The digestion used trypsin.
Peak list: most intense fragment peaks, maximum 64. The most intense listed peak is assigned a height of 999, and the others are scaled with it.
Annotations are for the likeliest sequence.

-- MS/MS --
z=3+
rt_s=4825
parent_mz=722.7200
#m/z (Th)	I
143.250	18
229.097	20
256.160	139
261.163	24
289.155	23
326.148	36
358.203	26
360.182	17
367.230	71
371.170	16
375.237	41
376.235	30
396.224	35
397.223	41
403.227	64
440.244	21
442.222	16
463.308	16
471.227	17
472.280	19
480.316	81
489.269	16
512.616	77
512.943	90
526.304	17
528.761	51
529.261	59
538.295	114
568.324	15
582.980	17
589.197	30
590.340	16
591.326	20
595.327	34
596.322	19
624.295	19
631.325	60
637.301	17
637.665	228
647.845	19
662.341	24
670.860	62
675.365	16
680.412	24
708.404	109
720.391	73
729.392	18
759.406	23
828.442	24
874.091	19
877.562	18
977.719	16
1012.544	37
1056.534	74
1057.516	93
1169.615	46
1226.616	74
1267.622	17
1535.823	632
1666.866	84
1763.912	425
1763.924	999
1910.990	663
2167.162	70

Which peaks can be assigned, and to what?
489.269: y5, 828.442: y8, 1056.534: y10, 528.761: y10^2, 1169.615: y11, 1226.616: y12, 1535.823: y15, 1666.866: y16, 1763.924: y17, 1910.990: y18, 637.665: y18^3, 1012.544: y19^2, 675.365: y19^3, 403.227: b4, 631.325: b6, 471.227: y9-H2O^2, 759.406: y15-H2O^2, 729.392: b14-H2O^2, 375.237: a4, 367.230: internal PVIG, 480.316: internal PVIGI, 595.327: internal PMPVIG, 529.261: y10^2 M+1

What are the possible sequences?
AAIFPMPVIGIPMHTTSLGGR
Estimated probability: 99%
Not ruled out: none